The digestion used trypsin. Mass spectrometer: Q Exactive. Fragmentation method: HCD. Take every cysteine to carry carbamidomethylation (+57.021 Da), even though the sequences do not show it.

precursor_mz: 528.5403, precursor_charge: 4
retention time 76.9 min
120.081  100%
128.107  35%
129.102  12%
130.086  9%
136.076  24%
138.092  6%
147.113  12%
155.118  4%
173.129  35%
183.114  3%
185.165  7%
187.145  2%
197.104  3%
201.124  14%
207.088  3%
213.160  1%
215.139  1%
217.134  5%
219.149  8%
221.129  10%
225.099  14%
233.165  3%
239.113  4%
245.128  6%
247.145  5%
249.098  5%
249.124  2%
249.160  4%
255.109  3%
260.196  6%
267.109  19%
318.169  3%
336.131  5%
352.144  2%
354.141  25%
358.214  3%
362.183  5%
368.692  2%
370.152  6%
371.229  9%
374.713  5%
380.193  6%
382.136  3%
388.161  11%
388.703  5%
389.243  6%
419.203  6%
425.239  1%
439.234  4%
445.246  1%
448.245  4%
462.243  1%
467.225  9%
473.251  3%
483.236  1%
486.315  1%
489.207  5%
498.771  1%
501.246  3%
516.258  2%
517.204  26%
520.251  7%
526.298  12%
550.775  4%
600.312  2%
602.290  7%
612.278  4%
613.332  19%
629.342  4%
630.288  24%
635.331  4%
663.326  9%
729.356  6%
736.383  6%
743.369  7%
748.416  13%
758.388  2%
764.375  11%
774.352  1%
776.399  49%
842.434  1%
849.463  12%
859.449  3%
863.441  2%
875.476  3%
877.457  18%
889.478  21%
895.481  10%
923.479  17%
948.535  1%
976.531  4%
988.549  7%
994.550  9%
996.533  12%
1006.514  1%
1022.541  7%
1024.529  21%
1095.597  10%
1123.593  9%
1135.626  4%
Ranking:
- VTFDRPFLFVIYSHE(+14.02)VK - moderate
Ions assigned: 120.081 imm F | 776.399 y6 | 173.129 a2 | 136.076 imm Y | 889.478 y7 | 613.332 y5 | 201.124 b2 | 225.099 internal SH | 129.102 y1-H2O | 147.113 y1 | 526.298 y4 | 388.161 internal YSH | 221.129 internal TF-CO | 1095.597 a9 | 371.229 y3-H2O | 1123.593 b9 | 467.225 internal SHE(+14.02)V | 130.086 y1-NH3 | 219.149 internal FV-CO | 988.549 y8 | 520.251 internal TFDR | 185.165 internal VI-CO | 602.290 b5-NH3 | 370.152 internal YSH-H2O | 389.243 y3 | 245.128 internal PF | 419.203 internal FDR | 380.193 y6-NH3 2+ | 247.145 internal FV | 217.134 internal PF-CO | 388.703 y6 2+ | 976.531 b8 | 1135.626 y9 | 197.104 internal SH-CO | 183.114 b2-H2O | 501.246 internal IYSH | 358.214 internal PFL | 207.088 internal SH-H2O | 516.258 internal FDRP | 249.124 internal TF | 863.441 b7 | 758.388 y6-H2O | 445.246 y7 2+ | 213.160 internal VI | 948.535 a8